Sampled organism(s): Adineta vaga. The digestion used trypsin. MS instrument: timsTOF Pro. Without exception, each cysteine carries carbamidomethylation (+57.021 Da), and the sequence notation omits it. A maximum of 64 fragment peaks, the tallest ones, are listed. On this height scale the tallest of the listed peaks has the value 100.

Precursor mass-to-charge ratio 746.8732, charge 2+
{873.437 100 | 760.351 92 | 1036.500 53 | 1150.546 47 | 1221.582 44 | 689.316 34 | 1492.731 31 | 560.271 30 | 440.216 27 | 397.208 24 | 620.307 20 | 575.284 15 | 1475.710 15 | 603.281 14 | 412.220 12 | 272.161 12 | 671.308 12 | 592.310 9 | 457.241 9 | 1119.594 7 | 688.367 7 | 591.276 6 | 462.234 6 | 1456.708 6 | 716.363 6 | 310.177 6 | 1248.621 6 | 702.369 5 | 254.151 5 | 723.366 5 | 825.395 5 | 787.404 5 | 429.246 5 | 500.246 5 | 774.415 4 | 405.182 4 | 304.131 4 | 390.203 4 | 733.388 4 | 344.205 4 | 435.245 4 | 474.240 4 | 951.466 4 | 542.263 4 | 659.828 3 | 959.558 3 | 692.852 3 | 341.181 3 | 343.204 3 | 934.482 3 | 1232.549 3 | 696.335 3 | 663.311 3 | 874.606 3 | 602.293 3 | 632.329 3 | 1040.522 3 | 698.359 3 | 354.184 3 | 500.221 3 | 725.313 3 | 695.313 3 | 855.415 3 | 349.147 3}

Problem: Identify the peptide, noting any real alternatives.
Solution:
- TGLANYLAEYSYK, probability 0.99

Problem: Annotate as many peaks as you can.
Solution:
310.18,y_2
397.21,y_3
560.27,y_4
689.32,y_5
760.35,y_6
873.44,y_7
1036.50,y_8
1150.55,y_9
1221.58,y_10
272.16,b_3
457.24,b_5
620.31,b_6
733.39,b_7
542.26,y_4-H2O
671.31,y_5-H2O
254.15,b_3-H2O
440.22,b_5-NH3
602.29,b_6-H2O
603.28,b_6-NH3
716.36,b_7-NH3
787.40,b_8-NH3
429.25,a_5
592.31,a_6
1492.73,p
462.23,internal LANY

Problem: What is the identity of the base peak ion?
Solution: The peak at m/z 873.437 comes from y_7, that is, the last 7 residues (LAEYSYK), charge 1+.

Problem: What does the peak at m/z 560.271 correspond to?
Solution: The annotation at m/z 560.271 is y_4, which stands for the last 4 residues (YSYK), charge 1+.

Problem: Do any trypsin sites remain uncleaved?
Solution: Missed sites: 0.